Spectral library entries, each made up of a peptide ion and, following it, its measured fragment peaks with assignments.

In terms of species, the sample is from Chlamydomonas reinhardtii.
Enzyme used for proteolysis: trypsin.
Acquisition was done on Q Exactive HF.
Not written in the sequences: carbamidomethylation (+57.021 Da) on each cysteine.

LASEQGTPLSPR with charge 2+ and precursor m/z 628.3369
129.103 = 5
136.076 = 6
147.113 = 4
157.134 = 7 = a2
175.120 = 9 = y1
178.054 = 10
185.129 = 8 = b2
207.113 = 5
210.025 = 23
234.146 = 7
235.109 = 3
270.108 = 3
272.169 = 6 = y2
291.167 = 15
392.214 = 23
393.218 = 34
463.222 = 10
520.253 = 4
535.293 = 4
537.274 = 6
544.304 = 4
563.295 = 56
569.343 = 72 = y5
588.669 = 5
609.312 = 30
619.335 = 10 = p-H2O(2+)
633.330 = 5
661.363 = 8
668.317 = 8
670.385 = 12 = y6
709.399 = 7 = y7-H2O
727.408 = 100 = y7
732.402 = 7
818.444 = 17
838.446 = 12 = y8-NH3
855.477 = 65 = y8
876.463 = 13
906.463 = 16
964.486 = 12
1071.528 = 77 = y10
Posterior probability: 0.99

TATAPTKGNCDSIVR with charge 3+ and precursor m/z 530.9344
129.103 = 9
145.097 = 9 = a2
173.093 = 5 = b2
175.119 = 13 = y1
210.026 = 8
355.173 = 5
360.200 = 7
432.205 = 9 = y7(2+)
443.238 = 17
474.306 = 10 = y4
488.297 = 9
488.719 = 10
497.247 = 7
514.272 = 47
524.764 = 15 = y9(2+)
544.242 = 4
552.746 = 34
561.252 = 37
565.773 = 8
575.293 = 21 = y10(2+)
585.313 = 25
603.288 = 7
608.271 = 10
616.772 = 53
622.334 = 8
623.814 = 27 = y11(2+)
625.780 = 35
641.329 = 6
644.284 = 5
647.299 = 6
652.292 = 49
656.350 = 11
661.299 = 36
674.815 = 5
687.810 = 6
696.817 = 9
721.274 = 7
732.337 = 5 = y6-NH3
920.428 = 100 = y8
1149.565 = 20 = y10
Posterior probability: 0.99

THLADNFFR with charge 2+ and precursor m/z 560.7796
120.081 = 6 = imm(F)
129.102 = 4
173.128 = 8
175.119 = 10 = y1
178.053 = 14
195.088 = 4
201.124 = 4
210.025 = 28
222.087 = 3
223.107 = 3
239.114 = 16 = b2
284.682 = 3
322.185 = 4 = y2
345.183 = 6
352.198 = 3 = b3
447.249 = 4
478.235 = 3
496.250 = 6
517.274 = 4
523.894 = 24
525.876 = 15
541.909 = 13
542.298 = 9
542.901 = 20
544.878 = 5
583.298 = 25 = y4
631.318 = 10
636.382 = 7
643.320 = 4
697.324 = 15
742.340 = 7
759.368 = 6
769.360 = 41 = y6
778.415 = 15
794.841 = 5
847.420 = 6
855.395 = 9
882.442 = 100 = y7
893.472 = 16
964.489 = 9
Posterior probability: 0.99